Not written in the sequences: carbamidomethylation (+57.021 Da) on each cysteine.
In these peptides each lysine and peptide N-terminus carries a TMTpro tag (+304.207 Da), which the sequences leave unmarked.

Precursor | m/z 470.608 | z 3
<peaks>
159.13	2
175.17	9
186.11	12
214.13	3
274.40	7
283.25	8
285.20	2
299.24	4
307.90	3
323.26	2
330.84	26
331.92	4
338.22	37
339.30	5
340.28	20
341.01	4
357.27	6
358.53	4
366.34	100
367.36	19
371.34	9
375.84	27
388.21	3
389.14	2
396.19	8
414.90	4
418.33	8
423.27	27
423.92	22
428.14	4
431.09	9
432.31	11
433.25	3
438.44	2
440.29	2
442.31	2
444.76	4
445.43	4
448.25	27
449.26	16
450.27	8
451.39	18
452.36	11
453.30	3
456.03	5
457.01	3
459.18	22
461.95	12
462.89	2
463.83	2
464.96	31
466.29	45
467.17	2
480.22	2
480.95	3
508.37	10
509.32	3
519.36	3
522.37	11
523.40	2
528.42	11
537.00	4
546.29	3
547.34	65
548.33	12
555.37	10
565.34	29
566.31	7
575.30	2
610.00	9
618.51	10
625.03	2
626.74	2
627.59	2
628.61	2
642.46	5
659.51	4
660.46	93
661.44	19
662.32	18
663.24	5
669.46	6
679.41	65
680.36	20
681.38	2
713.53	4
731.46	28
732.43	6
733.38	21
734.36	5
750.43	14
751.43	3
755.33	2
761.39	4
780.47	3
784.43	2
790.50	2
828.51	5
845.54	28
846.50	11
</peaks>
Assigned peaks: 175.17: y1 +R | 338.22: y2 +Y | 466.29: y3 +Q | 565.34: y4 +V | 679.41: y5 +N | 340.28: y5(2+) | 750.43: y6 +A | 375.84: y6(2+) | 432.31: y7(2+) +I | 418.33: b1 +L | 547.34: b2 +E | 660.46: b3 +I | 731.46: b4 +A | 366.34: b4(2+) | 845.54: b5 +N | 423.27: b5(2+) | 618.51: b8(2+) +VQY | 448.25: y3-H2O | 733.38: y6-NH3 | 642.46: b3-H2O | 519.36: a2 | 464.96: precursor-H2O(3+) | 467.17: y3 iso1 | 548.33: b2 iso1 | 566.31: y4 iso1 | 661.44: b3 iso1 | 680.36: y5 iso1 | 732.43: b4 iso1 | 734.36: y6-NH3 iso1 | 751.43: y6 iso1 | 846.50: b5 iso1
Peptide call: LEIANVQYR (confidence 99%)
Share of listed intensity explained: 65%; Bond coverage: 8 of 8; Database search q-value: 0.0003; Measured neutral mass: 1408.802 Da; Stretches of unproven order: none

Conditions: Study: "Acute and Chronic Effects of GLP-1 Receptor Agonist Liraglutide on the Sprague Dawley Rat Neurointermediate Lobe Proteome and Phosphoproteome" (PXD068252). The sample under study is from Rattus norvegicus. Recorded for this sample: material: neurointermediate lobe of pituitary; strain: Sprague Dawley; fraction: 12. Proteins were subjected to digestion with trypsin. Spectra from Orbitrap Fusion Lumos, fragmentation method CID. Fragment masses are of low resolution, good to about 0.5 m/z.